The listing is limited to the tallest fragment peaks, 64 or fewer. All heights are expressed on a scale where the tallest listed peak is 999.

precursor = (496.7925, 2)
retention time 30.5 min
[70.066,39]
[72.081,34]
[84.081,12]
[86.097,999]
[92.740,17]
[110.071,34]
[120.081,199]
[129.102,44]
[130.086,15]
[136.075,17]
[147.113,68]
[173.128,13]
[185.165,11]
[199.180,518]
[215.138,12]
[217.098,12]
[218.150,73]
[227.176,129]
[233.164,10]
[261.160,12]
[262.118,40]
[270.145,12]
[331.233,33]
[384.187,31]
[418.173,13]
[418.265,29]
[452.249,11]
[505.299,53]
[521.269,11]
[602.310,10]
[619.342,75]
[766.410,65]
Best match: LLFNSSLAK - 0.99
Mods: none | Chemical formula: C46H77N11O13 | Monoisotopic mass: 991.5702 Da | Mass error: +0.2 ppm | Measured neutral mass: 991.570 Da
Identified fragments: 86.097 is immonium L/I, 199.180 is a2, 120.081 is immonium F, 227.176 is b2, 619.342 is y6, 218.150 is y2, 147.113 is y1, 766.410 is y7, 505.299 is y5, 129.102 is y1-H2O, 262.118 is internal FN, 331.233 is y3, 418.265 is y4, 130.086 is y1-NH3, 261.160 is internal LF, 84.081 is immonium K-NH3, 602.310 is y6-NH3, 233.164 is internal LF-CO

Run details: The protein sample was treated with trypsin for digestion. Analysis was carried out on Q Exactive.